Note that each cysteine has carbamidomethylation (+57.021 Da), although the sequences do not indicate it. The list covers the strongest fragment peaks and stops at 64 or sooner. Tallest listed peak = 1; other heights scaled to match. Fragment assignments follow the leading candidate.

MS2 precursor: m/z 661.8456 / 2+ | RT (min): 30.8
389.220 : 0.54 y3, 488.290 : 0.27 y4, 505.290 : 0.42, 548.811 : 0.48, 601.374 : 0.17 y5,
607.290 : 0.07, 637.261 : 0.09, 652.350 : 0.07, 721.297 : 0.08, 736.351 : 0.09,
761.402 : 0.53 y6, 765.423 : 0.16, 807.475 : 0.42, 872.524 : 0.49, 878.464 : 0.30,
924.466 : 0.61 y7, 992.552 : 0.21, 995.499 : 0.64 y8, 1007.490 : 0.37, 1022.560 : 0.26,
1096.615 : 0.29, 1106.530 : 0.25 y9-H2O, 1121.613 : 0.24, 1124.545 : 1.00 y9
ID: VVEAYCLVNQK
Match confidence: 0.99
Mods: only the fixed ones
Molecular formula: C58H95N15O18S
Bond coverage: 7 of 10
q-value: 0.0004

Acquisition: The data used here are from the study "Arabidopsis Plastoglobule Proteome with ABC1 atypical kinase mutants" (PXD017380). Sample origin: Arabidopsis thaliana. The sample: strain: Col-0; time: 2.5 weeks growth; medium: soil, 16 hour photoperiod. For digestion, trypsin was used. MS/MS acquired on Q Exactive.